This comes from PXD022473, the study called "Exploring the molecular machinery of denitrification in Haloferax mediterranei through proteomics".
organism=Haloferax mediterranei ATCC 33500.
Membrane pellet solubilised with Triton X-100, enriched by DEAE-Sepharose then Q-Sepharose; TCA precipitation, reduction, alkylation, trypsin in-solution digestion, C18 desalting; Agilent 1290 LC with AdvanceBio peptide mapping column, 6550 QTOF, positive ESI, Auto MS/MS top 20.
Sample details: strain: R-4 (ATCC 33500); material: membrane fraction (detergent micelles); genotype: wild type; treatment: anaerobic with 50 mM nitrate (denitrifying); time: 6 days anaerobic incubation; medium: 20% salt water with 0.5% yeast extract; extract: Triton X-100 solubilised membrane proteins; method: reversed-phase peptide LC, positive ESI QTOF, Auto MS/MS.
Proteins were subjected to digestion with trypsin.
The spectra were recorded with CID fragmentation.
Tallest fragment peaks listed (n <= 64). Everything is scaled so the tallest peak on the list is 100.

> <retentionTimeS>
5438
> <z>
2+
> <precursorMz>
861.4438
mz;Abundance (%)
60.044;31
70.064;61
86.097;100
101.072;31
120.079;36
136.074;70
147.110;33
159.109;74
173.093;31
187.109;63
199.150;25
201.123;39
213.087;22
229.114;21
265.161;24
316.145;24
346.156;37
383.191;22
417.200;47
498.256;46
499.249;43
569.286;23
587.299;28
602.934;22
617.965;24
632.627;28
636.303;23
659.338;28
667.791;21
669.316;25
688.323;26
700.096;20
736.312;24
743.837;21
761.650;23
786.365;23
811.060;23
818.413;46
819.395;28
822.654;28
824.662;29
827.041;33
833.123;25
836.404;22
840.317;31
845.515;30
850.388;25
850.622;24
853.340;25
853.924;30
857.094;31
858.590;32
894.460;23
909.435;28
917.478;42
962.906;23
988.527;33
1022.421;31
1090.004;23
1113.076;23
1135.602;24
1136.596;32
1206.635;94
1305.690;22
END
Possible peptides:
1. SVETVAFAVDAAEATIK	probable, 90%
Chemical formula: C76H124N18O27; Monoisotopic mass: 1720.8883 Da; Mass error: -8.9 ppm; Explained intensity: 38%; Cleavages seen: 9 of 16; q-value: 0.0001; Protein match: NGG1p interacting factor 3 (HFX_2308, I3R6Y5); Position in protein: 37-53; Organism: Haloferax mediterranei; Precursor neutral mass: 1720.873 Da; Order not shown by the fragments: S1-V2, D10-I16
Fragment ions: 86.097 -> Imm-L/I, 1206.635 -> y12, 159.109 -> a2, 187.109 -> b2, 417.200 -> b4, 818.413 -> y8, 498.256 -> b5-H2O, 917.478 -> y9, 120.079 -> Imm-F, 988.527 -> y10, 147.110 -> y1, 1136.596 -> y11 isotope, 60.044 -> a1, 587.299 -> b6, 1135.602 -> y11, 316.145 -> b3, 569.286 -> b6-H2O, 1305.690 -> y13